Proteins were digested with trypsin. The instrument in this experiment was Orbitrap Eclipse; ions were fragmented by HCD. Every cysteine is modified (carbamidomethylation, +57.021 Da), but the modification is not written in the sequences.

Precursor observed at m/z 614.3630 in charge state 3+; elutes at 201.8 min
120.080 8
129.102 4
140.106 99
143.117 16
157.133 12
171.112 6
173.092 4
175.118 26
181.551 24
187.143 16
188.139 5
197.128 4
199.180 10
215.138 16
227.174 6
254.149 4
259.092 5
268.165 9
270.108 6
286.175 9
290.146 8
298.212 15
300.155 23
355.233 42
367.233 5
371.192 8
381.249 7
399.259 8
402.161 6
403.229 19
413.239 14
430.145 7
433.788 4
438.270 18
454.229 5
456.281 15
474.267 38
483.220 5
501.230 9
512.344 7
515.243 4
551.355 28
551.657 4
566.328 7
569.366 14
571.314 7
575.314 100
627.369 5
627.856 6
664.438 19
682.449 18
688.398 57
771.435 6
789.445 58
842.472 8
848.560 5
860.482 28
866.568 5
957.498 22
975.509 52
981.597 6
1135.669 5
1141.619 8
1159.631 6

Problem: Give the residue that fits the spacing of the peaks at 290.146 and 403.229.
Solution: The interval measures 113.083 and matches leucine or isoleucine (L/I), residue mass 113.084.

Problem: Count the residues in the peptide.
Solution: A total of 16 residues.

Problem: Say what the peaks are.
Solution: a(2) 143.117, b(2) 171.112, int(AT) 173.092, y(1) 175.118, int(TI-CO) 187.143, int(TI-H2O) 197.128, int(IL-CO) 199.180, int(TI) 215.138, int(IL) 227.174, int(K[Propionyl]T-H2O) 268.165, int(K[Propionyl]T) 286.175, y(2) 290.146, int(LK[Propionyl]) 298.212, int(K[Propionyl]D) 300.155, b(3) 355.233, int(K[Propionyl]DA) 371.192, int(LK[Propionyl]T-H2O) 381.249, int(LK[Propionyl]T) 399.259, y(3) 403.229, int(LK[Propionyl]D) 413.239, b(7)++ 433.788, b(4)-H2O 438.270, b(4) 456.281, y(4) 474.267, int(LK[Propionyl]TI) 512.344, b(5)-H2O 551.355, b(5) 569.366, y(10)-H2O++ 571.314, y(5) 575.314, y(11)-H2O++ 627.856, b(6)-H2O 664.438, b(6) 682.449, y(6) 688.398, y(7)-H2O 771.435, y(7) 789.445, y(8)-H2O 842.472, b(7)-H2O 848.560, y(8) 860.482, b(7) 866.568, y(9)-H2O 957.498, y(9) 975.509, b(8) 981.597, b(10)-H2O 1135.669, y(10)-H2O 1141.619, y(10) 1159.631

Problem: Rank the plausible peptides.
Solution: GLK[Propionyl]TILK[Propionyl]DATLTALDR
Match probability: 90%

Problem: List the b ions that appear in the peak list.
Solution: b2, b3, b4, b5, b6, b7 and b8.